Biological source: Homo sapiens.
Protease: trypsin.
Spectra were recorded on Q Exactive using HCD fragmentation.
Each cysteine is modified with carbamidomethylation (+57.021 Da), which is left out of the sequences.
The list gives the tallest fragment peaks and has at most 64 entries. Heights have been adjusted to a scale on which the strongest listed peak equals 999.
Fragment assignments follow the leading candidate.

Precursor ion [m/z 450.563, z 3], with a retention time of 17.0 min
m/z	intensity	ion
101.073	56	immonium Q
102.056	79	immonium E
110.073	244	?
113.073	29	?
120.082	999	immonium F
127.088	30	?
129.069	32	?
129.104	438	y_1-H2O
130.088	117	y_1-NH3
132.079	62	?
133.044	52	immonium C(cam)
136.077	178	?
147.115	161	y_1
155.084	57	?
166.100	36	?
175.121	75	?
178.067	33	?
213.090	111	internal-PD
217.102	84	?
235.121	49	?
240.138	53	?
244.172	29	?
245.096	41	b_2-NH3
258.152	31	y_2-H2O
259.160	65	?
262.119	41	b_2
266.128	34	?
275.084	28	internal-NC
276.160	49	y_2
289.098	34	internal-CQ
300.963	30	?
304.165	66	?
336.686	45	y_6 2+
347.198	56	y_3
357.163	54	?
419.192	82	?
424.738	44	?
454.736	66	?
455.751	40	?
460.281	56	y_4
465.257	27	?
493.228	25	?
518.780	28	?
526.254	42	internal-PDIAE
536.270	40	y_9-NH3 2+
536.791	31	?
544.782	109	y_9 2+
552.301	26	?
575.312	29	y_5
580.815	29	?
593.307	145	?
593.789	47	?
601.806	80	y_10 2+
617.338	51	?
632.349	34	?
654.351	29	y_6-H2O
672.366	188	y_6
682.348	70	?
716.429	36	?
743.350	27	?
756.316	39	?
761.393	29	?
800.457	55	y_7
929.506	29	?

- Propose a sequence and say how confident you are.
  {"FNCQKPDIAEK": "very strong, 99%"}